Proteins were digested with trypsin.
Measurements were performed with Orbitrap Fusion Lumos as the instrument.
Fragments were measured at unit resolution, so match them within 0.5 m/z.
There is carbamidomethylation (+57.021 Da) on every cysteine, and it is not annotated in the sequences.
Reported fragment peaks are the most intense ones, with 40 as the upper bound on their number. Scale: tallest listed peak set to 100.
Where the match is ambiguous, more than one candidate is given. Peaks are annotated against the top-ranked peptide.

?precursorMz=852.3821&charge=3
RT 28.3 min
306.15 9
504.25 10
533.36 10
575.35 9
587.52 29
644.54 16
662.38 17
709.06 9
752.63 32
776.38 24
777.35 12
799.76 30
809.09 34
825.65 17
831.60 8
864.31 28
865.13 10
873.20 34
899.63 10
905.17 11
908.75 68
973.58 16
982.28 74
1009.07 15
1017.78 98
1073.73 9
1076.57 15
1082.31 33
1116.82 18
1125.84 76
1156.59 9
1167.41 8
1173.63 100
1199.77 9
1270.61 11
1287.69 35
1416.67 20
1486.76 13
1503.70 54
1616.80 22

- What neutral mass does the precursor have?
  Evaluating 3 × (m/z − 1.00728) gives 2554.124 Da.

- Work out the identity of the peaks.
    306.15 b3
  504.25 b5-H2O
  533.36 y5
  575.35 b6-H2O
  587.52 y11^2
  644.54 y12^2
  662.38 y6
  709.06 y13^2
  752.63 y14^2
  809.09 y15^2
  873.20 y16^2
  899.63 y17-H2O^2
  908.75 y17^2
  982.28 y18^2
  1017.78 y19^2
  1076.57 y10
  1082.31 y20^2
  1125.84 y21^2
  1156.59 y11-NH3
  1173.63 y11
  1270.61 y12-NH3
  1287.69 y12
  1416.67 y13
  1503.70 y14
  1616.80 y15

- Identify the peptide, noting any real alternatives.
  {"SAM[Oxidation]SEAFAQLSENPGNKDEAESAR": 0.99}

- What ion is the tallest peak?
  What appears at m/z 1173.63 is y11, namely the last 11 residues (PGNKDEAESAR), charge 1+.

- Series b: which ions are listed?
  b3.

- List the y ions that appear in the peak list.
  y5, y6, y10, y11, y12, y13, y14, y15, y16, y17, y18, y19, y20 and y21.

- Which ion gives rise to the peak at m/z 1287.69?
  The peak at m/z 1287.69 belongs to y12, i.e. the last 12 residues (NPGNKDEAESAR), charge 1+.